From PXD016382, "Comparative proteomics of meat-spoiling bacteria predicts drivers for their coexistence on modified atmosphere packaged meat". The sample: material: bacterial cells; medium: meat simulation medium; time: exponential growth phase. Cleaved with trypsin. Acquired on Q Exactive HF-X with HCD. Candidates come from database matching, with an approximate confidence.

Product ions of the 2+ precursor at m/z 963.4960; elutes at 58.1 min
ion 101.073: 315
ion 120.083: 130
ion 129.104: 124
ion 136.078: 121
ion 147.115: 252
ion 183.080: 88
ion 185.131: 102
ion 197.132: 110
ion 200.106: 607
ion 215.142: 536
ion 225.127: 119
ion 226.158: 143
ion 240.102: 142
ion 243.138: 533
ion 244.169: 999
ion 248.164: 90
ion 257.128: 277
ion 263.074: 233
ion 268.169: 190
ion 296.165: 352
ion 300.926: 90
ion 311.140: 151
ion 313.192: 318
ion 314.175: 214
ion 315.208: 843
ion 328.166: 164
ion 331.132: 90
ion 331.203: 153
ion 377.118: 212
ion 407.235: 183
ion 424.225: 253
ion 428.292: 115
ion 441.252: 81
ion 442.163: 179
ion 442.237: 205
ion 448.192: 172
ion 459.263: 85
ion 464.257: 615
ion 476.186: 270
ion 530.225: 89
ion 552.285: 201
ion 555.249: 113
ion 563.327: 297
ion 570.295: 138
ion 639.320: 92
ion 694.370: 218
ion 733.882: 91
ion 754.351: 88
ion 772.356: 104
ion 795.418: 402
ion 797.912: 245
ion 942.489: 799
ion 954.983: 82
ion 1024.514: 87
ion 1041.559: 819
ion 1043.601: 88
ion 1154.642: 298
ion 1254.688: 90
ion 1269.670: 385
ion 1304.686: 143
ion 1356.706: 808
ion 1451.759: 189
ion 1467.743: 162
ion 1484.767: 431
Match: ELAQQSDIVFTMVGYPK
Reliability: strong, 90%
Mass error: +8.8 ppm
Source protein: Beta-hydroxyacid dehydrogenase (Acts on 3-hydroxypropionate with NADP) (ohaC, A0A1D2LZN7)
Residues: 53-69
Organism: Brochothrix thermosphacta
Precursor neutral mass: 1924.977 Da
Order taken from the database: E1-L2
Labelled peaks: 147.12 y1, 244.17 y2, 407.24 y3, 464.26 y4, 563.33 y5, 694.37 y6, 795.42 y7, 942.49 y8, 1041.56 y9, 1154.64 y10, 1269.67 y11, 1356.71 y12, 1484.77 y13, 243.14 b2, 314.18 b3, 442.24 b4, 570.30 b5, 772.36 b7, 129.10 y1-H2O, 226.16 y2-H2O, 1467.74 y13-NH3, 733.88 y13-H2O²⁺, 797.91 y14-H2O²⁺, 225.13 b2-H2O, 296.17 b3-H2O, 424.23 b4-H2O, 552.29 b5-H2O, 639.32 b6-H2O, 754.35 b7-H2O, 215.14 a2, 954.98 parent-NH3²⁺, 185.13 internal LA, 200.11 internal AQ, 257.13 internal QQ, 313.19 internal LAQ, 328.17 internal AQQ, 331.13 internal QSD, 441.25 internal LAQQ, 101.07 Imm-Q, 120.08 Imm-F, 136.08 Imm-Y